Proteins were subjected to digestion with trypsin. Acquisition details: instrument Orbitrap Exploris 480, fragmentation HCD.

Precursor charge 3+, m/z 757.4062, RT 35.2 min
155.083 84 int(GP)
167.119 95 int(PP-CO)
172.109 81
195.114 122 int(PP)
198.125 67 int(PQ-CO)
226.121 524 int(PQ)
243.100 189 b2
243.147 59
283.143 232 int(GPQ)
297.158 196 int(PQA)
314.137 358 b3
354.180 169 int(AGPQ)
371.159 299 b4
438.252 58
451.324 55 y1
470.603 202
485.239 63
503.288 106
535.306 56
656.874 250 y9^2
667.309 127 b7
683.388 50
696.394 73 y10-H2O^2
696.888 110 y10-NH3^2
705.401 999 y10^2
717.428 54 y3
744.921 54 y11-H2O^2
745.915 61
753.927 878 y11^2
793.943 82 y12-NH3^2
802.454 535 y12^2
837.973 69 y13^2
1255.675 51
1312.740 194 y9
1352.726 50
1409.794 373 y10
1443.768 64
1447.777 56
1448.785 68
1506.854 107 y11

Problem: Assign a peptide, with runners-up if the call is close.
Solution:
1. [+42.0106]-AEAGPQAPPPPGTPSRHEK[+304.2071] (near certain)